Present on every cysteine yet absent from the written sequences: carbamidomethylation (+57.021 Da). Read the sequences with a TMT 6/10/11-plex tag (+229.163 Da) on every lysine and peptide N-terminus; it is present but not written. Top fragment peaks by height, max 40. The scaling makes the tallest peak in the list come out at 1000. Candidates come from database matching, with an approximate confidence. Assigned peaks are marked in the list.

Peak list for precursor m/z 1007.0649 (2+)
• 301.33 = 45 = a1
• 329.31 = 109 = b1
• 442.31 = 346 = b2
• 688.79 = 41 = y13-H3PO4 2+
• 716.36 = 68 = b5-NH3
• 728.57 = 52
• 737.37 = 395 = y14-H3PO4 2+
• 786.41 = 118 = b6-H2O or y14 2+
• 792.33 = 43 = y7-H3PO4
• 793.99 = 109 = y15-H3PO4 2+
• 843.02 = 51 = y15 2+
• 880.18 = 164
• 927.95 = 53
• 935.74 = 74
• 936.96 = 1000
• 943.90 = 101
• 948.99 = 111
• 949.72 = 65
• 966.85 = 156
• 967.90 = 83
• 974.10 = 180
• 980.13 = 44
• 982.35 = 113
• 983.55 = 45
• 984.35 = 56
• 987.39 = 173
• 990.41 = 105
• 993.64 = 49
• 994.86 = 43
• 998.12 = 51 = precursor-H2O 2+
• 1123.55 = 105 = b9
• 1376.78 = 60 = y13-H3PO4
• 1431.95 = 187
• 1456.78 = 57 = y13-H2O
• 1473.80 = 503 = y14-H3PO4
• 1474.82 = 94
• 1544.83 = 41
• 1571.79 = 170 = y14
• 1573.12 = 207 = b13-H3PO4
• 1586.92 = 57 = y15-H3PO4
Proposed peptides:
#1 VLPPPAGYVPIRT[+79.9663]PAR: 0.90
Modified residues: phosphorylation on T13
Calculated mass: 2012.1175 Da
Error: -1.1 ppm
Bonds covered: 3 of 15
From protein: Splicing factor 3B subunit 1 (SF3B1, O75533)
Position in protein: 414-429
Taxon: Homo sapiens
Observed mass: 2012.115 Da
Residues the ladder does not order: P3-V9, P10-R16

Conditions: Source organism: Homo sapiens. Sample details: strain: HEK293T; material: cells; extract: phosphopeptide enrichment (Fe-NTA); fraction: 1. The digesting enzyme was trypsin. MS instrument: Orbitrap Fusion Lumos | fragmentation: CID. Fragment tolerance: 0.5 m/z.